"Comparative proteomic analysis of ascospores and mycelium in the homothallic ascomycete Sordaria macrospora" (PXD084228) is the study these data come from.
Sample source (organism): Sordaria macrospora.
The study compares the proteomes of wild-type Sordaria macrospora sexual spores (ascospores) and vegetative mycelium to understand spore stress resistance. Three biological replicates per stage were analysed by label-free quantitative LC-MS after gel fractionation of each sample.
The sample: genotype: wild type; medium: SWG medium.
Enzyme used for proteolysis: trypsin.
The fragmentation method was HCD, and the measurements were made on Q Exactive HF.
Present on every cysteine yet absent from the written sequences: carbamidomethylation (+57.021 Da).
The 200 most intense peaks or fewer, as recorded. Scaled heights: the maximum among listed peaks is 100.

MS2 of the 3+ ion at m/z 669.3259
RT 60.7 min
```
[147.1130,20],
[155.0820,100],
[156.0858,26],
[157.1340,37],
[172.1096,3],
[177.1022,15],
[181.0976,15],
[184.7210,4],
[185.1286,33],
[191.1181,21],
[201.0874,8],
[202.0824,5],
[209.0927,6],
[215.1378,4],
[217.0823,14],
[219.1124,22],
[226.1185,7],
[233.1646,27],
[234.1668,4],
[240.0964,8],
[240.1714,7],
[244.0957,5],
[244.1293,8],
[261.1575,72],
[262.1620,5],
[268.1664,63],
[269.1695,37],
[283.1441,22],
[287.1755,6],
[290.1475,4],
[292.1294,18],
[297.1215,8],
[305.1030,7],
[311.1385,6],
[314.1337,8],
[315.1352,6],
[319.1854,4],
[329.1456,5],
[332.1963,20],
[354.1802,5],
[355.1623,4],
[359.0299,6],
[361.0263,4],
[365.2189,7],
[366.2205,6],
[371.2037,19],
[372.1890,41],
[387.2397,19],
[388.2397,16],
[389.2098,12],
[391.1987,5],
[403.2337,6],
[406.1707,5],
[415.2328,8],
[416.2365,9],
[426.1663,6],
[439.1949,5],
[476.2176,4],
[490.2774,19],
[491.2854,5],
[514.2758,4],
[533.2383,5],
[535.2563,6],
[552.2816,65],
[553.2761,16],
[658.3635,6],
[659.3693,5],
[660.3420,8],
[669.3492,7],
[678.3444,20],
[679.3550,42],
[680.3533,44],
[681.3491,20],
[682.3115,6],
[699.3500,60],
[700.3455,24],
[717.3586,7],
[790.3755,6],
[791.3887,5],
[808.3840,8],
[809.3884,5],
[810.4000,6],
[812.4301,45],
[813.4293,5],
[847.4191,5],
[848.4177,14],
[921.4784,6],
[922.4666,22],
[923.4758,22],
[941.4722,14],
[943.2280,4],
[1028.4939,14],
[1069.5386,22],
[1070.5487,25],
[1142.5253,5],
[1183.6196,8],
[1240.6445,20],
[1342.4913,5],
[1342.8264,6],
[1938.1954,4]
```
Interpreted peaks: 147.1130 [y1 +K], 261.1575 [y2 +N], 389.2098 [y3 +Q], 552.2816 [y4 +Y], 699.3500 [y5 +F], 812.4301 [y6 +L], 941.4722 [y7 +E], 1028.4939 [y8 +S], 1142.5253 [y9 +N], 185.1286 [b2 +LA], 332.1963 [b3 +F], 403.2337 [b4 +A], 660.3420 [b6 +EQ], 717.3586 [b7 +G], 244.1293 [y2-NH3], 371.2037 [y3-H2O], 372.1890 [y3-NH3], 535.2563 [y4-NH3], 682.3115 [y5-NH3], 923.4758 [y7-H2O], 514.2758 [b5-H2O], 157.1340 [a2], 290.1475 [internal AFA], 329.1456 [internal AEQ], 406.1707 [internal YQN], 439.1949 [internal FYQ], 476.2176 [internal FAEQ], 262.1620 [y2 isotope], 813.4293 [y6 isotope]
Putative peptide: LAFAEQGFNSELFYQNK (very high)
Mods: none
Precursor error: -1.1 ppm
Matched intensity: 37%
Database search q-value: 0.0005
Precursor neutral mass: 2004.956 Da
Order taken from the database: L1-A2, E5-Q6